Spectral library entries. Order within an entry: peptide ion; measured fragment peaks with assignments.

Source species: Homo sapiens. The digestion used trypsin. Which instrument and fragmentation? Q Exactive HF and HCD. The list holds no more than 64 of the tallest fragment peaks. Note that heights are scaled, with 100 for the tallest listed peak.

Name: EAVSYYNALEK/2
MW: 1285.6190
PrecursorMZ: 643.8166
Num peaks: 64
147.112 81 y1+
153.102 17
155.081 51
157.098 30
159.092 19
159.113 24
171.113 18
173.092 71 a2+
173.128 15
175.118 57
181.097 23
183.076 43 b2-H2O+
184.109 13
185.092 25
185.129 22
187.107 22
197.128 15
201.087 97 b2+
201.123 33
213.086 12
223.108 29
240.098 18
240.133 15
242.148 13
245.095 38
251.101 21
254.149 51
256.165 17
258.145 43 y2-H2O+
268.130 37
276.156 21 y2+
278.113 16
279.133 15
282.145 13 b3-H2O+
286.174 34
302.847 19
332.125 15
333.213 14
349.152 34 int(YNA)
351.167 21
353.218 38
367.177 15
369.176 22 b4-H2O+
385.191 17
388.255 16
389.241 24 y3+
432.280 17
452.286 21
460.276 16 y4+
477.805 12
503.317 23
523.322 43
560.275 13
574.317 30 y5+
602.383 24
629.398 14
701.454 17
736.338 20
737.385 64 y6+
738.378 17
857.529 18
900.441 24 y7+
954.594 100
987.481 71 y8+
Estimated confidence: firm